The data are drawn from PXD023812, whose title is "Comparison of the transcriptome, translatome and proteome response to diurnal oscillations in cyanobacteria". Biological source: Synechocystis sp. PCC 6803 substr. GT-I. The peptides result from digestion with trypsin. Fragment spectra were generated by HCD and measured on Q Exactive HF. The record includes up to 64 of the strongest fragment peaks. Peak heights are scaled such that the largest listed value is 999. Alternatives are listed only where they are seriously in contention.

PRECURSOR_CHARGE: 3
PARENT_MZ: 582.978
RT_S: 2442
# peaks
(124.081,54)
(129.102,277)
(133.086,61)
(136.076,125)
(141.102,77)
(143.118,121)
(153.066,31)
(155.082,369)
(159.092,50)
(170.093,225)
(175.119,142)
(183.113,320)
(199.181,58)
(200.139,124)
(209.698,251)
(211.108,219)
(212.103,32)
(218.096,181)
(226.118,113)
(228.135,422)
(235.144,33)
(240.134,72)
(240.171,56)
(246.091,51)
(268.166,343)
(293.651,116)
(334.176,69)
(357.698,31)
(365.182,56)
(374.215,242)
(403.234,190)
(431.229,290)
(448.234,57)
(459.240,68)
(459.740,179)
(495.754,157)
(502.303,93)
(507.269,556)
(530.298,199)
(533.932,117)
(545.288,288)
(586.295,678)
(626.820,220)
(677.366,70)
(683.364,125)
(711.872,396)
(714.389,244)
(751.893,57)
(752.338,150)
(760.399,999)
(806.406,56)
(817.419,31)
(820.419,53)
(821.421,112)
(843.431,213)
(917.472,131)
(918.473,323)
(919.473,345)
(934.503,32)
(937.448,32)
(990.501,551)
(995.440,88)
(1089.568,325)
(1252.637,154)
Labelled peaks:
mz,ion
175.119,y1 +R
374.215,y3 +AQ
586.295,y5 +PD
293.651,y5^2+
714.389,y6 +K
357.698,y6^2+
843.431,y7 +E
990.501,y8 +F
495.754,y8^2+
1089.568,y9 +V
545.288,y9^2+
1252.637,y10 +Y
626.820,y10^2+
683.364,y11^2+ +L
711.872,y12^2+ +G
760.399,y13^2+ +P
507.269,y13^3+
817.419,y14^2+ +N
228.135,b2 +IN
751.893,y13-NH3^2+
211.108,b2-NH3
365.182,b4-NH3
200.139,a2
155.082,int. PG
212.103,int. NP
268.166,int. PGL
334.176,int. GLY
431.229,int. PGLY
530.298,int. PGLYV
677.366,int. PGLYVF
136.076,immonium Y
Ranking:
- INPGLYVFEKPDAQR	0.99
Mods: none | Formula: C80H123N21O23 | Intensity explained: 66% | Precursor neutral mass: 1745.912 Da